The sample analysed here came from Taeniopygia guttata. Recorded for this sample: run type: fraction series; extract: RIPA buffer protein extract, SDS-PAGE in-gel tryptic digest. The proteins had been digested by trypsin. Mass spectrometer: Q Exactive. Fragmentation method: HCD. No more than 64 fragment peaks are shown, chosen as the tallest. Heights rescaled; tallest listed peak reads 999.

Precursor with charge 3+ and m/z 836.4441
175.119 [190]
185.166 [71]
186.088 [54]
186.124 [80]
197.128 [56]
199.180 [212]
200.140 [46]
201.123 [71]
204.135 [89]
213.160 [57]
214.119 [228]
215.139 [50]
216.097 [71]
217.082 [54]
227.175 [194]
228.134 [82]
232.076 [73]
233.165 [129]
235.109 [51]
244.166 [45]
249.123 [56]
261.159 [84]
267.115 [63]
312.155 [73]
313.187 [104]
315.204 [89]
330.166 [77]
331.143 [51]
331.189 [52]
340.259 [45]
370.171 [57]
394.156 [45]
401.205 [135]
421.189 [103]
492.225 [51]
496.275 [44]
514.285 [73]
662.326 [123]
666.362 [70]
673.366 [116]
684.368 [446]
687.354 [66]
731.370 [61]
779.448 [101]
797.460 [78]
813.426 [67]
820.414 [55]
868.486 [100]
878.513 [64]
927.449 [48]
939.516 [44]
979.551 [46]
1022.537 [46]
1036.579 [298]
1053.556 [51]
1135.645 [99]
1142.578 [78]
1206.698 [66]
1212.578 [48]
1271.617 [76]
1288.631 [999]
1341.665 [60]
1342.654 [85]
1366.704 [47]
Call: DTIALLC[+57.0215]KPEAELNAAIPSANPAK 90%
PTMs: carbamidomethylation on C7 | Theoretical neutral mass: 2506.3101 Da | Matched intensity: 28% | From protein: Programmed cell death 6-interacting protein (PDCD6IP, H0YU13) | Protein positions: 522-545 | Taxon: Taeniopygia guttata | Neutral mass: 2506.310 Da
Identified fragments:
200.140  y2-H2O
201.123  y2-NH3
217.082  b2
312.155  b3-H2O
315.204  y3
330.166  b3
370.171  internal PSAN
401.205  b4
496.275  b5-H2O
514.285  b5
662.326  b12-H2O^2
666.362  y7-H2O
684.368  y7
779.448  y8-H2O
797.460  y8
820.414  b15^2
868.486  y9
939.516  y10
1053.556  y11
1341.665  b12